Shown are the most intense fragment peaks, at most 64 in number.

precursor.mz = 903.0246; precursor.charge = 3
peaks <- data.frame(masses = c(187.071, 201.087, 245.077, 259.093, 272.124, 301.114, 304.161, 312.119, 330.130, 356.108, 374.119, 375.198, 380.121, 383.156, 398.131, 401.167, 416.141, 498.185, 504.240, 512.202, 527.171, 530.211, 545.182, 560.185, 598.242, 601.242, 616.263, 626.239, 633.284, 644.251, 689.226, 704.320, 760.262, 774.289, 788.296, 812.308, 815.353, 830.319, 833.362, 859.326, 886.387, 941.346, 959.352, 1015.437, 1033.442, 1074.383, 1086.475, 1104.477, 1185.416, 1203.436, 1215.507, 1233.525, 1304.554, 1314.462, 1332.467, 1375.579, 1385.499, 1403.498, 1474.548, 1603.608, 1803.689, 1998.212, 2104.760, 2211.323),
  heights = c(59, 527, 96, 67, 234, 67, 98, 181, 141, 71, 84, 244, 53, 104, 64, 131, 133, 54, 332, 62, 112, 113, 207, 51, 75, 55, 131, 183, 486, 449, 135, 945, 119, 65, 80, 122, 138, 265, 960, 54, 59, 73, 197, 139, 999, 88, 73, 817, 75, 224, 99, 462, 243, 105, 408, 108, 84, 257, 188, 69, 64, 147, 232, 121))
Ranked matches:
1) GGGEDEVGEEDEEAAEAEAEAEEAER (confidence 99%)
Modifications: none | Calculated mass: 2706.0536 Da | Error: -0.6 ppm | Explained intensity: 85% | Cleavages seen: 19 of 25 | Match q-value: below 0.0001 | Organism: Rattus norvegicus
Fragment assignments:
1033.442,y(9)
833.362,y(7)
704.320,y(6)
1104.477,y(10)
201.087,internal EA
633.284,y(5)
1233.525,y(11)
644.251,b(7)
1332.467,b(13)
504.240,y(4)
830.319,b(9)
1403.498,b(14)
375.198,y(3)
1304.554,y(12)
272.124,internal EAA
1203.436,b(12)
545.182,b(6)
959.352,b(10)
1474.548,b(15)
626.239,b(7)-H2O
312.119,internal EEA-H2O
330.130,internal EEA
1015.437,y(9)-H2O
815.353,y(7)-H2O
416.141,b(5)
401.167,internal DEVG
812.308,b(9)-H2O
527.171,b(6)-H2O
1314.462,b(13)-H2O
1215.507,y(11)-H2O
304.161,y(2)
245.077,internal ED
1074.383,b(11)
1385.499,b(14)-H2O
374.119,internal EDE
1185.416,b(12)-H2O
941.346,b(10)-H2O
1086.475,y(10)-H2O
356.108,internal EDE-H2O
259.093,internal EE
301.114,b(4)
398.131,b(5)-H2O
886.387,y(8)-H2O
187.071,internal GE

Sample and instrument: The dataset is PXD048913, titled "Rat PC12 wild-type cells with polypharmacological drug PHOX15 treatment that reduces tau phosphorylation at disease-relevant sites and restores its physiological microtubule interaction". Origin (species): Rattus norvegicus. The peptides result from digestion with trypsin. The spectra were recorded on Q Exactive.